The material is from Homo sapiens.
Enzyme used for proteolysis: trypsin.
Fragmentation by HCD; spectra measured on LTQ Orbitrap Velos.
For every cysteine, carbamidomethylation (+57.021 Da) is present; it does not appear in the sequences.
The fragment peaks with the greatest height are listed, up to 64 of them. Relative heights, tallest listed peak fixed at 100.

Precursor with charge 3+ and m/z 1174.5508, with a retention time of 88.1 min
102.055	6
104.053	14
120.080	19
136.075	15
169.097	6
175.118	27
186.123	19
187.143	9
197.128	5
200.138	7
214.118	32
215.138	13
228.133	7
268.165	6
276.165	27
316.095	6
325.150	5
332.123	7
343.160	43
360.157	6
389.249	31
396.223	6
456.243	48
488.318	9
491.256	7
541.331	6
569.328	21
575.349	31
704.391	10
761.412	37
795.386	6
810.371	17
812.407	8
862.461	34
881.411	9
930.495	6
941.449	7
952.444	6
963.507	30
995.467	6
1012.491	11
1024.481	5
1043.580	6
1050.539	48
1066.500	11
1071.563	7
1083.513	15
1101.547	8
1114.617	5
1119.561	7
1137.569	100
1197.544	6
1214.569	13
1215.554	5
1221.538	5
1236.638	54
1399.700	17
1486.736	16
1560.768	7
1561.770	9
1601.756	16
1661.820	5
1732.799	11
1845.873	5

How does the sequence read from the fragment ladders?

Given a precursor m/z of 1174.5508 and a charge of 3+, the neutral mass equals 3520.631 Da.

y ladder, read from the C-terminal end, beginning with water plus a proton (19.018):
y1 175.118: +156.100 = R
y2 276.165: +101.047 = T
y3 389.249: +113.084 = L/I
y4 488.318: +99.069 = V
y5 575.349: +87.031 = S
y6 704.391: +129.042 = E
y7 761.412: +57.021 = G
y8 862.461: +101.049 = T
y9 963.507: +101.046 = T
y10 1050.539: +87.032 = S
y11 1137.569: +87.030 = S
y12 1236.638: +99.069 = V
y13 1399.700: +163.062 = Y
y14 1486.736: +87.036 = S
y15 1601.756: +115.020 = D
y16 1732.799: +131.043 = M
y17 1845.873: +113.074 = L/I
Delta (MH+ - last y): 1675.76 = a stretch that the mass alone does not identify

Reading from the N-terminal end, the b series starts at a proton (1.007):
b2 214.118: +213.111 = a gap that fits G + R, or N + V (order open)
b3 343.160: +129.042 = E
b4 456.243: +113.083 = L/I
b5 569.328: +113.085 = L/I
b7 812.407: +243.079 = a gap that fits D + Q, or E + N (order open)
b8 941.449: +129.042 = E
b9 1012.491: +71.042 = A
b11 1214.569: +202.078 = a gap that fits A + M, or D + S, or T + T (order open)

The complement of y 1845.873 lies 462.20 from b 1214.569: a stretch that the mass alone does not identify

From these steps alone: [gap 213.111]ELL[gap 243.079]EA[gap 202.078][gap 462.20]LMDSYVSSTTGESVLTR. L stands for leucine or isoleucine, which have the same mass.

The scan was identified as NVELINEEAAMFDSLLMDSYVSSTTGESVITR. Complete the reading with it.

- NV: calculated 213.111, observed 213.111
- NE: calculated 243.086, observed 243.079
- AM: calculated 202.078, observed 202.078
- FDSL: calculated 462.211, observed 462.20
The peptide's calculated mass is 3520.659 Da.

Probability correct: 0.90
Matched peaks: 102.055 = imm E | 104.053 = imm M | 120.080 = imm F | 136.075 = imm Y | 175.118 = y1 | 186.123 = a2 | 187.143 = internal IT-CO | 197.128 = internal IT-H2O | 200.138 = internal IN-CO | 214.118 = b2 | 215.138 = internal IT | 228.133 = internal IN | 276.165 = y2 | 325.150 = b3-H2O | 343.160 = b3 | 360.157 = internal LMD | 389.249 = y3 | 456.243 = b4 | 488.318 = y4 | 541.331 = a5 | 569.328 = b5 | 575.349 = y5 | 704.391 = y6 | 761.412 = y7 | 795.386 = b7-NH3 | 812.407 = b7 | 862.461 = y8 | 941.449 = b8 | 963.507 = y9 | 995.467 = b9-NH3 | 1012.491 = b9 | 1050.539 = y10 | 1066.500 = b10-NH3 | 1119.561 = y11-H2O | 1137.569 = y11 | 1197.544 = b11-NH3 | 1214.569 = b11 | 1236.638 = y12 | 1399.700 = y13 | 1486.736 = y14 | 1601.756 = y15 | 1732.799 = y16 | 1845.873 = y17